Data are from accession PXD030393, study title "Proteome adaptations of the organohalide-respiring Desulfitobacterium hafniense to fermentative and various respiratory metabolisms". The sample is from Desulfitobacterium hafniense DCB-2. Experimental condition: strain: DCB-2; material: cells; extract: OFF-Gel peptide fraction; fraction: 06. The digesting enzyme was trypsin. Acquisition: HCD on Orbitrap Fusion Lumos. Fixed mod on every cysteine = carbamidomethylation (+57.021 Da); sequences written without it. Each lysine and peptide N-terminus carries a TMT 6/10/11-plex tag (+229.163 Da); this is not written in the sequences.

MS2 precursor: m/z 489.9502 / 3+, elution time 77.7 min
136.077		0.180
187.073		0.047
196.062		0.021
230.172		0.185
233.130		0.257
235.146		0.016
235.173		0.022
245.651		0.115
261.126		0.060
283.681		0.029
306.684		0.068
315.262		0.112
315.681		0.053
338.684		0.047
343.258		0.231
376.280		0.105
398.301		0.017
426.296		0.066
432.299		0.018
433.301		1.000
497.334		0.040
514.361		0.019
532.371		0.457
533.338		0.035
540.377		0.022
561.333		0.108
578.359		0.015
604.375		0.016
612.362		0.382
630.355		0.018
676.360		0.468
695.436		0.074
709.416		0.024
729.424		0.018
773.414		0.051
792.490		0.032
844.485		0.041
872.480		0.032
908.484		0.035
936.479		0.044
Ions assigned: 376.28 is y1+; 433.30 is y2+; 532.37 is y3+; 695.44 is y4+; 792.49 is y5+; 343.26 is b1+; 561.33 is b3+; 676.36 is b4+; 773.41 is b5+; 936.48 is b6+; 514.36 is y3-H2O+; 426.30 is b2-CH4SO+; 497.33 is b3-CH4SO+; 612.36 is b4-CH4SO+; 709.42 is b5-CH4SO+; 872.48 is b6-CH4SO+; 315.26 is a1+; 533.34 is a3+; 908.48 is a6+; 187.07 is internal-AD; 233.13 is internal-PY-CO; 261.13 is internal-PY; 136.08 is imm Y; 230.17 is cleaved tag
Call: IM(ox)ADPYVGK [secure]
Molecular formula: C61[13C]8H112N12[15N]2O18S | Calculated mass: 1466.8209 Da | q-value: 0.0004 | From protein: Elongation factor G (fusA, B8G1W3) | Measured neutral mass: 1466.829 Da | Residues whose order the peaks leave open: M2-A3